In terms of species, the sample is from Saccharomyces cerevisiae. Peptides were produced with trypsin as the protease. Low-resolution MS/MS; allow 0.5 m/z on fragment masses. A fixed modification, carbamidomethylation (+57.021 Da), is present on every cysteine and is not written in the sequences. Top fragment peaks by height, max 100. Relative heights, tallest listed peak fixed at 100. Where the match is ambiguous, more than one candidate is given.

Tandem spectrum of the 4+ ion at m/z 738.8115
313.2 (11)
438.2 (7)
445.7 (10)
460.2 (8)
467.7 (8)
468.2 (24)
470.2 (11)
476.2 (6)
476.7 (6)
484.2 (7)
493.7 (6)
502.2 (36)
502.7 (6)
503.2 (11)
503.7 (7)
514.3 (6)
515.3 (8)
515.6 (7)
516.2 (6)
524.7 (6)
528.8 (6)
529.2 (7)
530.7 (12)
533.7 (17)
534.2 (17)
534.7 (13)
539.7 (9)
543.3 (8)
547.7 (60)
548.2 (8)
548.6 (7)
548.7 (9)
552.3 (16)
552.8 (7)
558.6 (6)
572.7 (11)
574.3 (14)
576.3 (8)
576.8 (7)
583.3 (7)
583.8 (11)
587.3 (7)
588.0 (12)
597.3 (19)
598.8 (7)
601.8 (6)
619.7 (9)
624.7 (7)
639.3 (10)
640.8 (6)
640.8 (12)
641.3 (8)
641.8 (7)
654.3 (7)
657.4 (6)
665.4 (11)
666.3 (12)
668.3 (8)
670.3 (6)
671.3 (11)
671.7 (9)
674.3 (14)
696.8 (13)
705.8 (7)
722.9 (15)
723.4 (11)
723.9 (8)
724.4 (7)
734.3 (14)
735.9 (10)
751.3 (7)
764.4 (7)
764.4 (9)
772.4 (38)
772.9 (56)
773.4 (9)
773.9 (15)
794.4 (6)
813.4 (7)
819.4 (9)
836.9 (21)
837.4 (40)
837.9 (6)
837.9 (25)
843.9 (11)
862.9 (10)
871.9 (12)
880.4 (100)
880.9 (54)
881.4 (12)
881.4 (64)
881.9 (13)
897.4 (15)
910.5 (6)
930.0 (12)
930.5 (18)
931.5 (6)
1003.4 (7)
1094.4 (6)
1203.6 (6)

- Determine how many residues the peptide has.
  The peptide is 25 residues long.

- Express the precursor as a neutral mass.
  In daltons, 2951.217, from (m/z − 1.00728) × 4.

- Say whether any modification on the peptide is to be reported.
  Negative.

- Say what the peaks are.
  y4 (484.2); y8 (910.5); y11^2 +QQY (665.4); y12^2 +D (722.9); y13^2 +V (772.4); y14^2 +E (836.9); y15^2 +S (880.4); y16^2 +V (930.0); b5 (576.3); b7 +EN (819.4); b8^2 +D (467.7); b9 +C (1094.4); b9^2 (547.7); b10^2 +V (597.3); b11^2 +S (640.8); prec-H2O^4 (734.3)

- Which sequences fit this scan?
  YTSHSENDCVSEVDQQYDHSSSHLK (0.99)

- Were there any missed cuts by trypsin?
  Count: 0.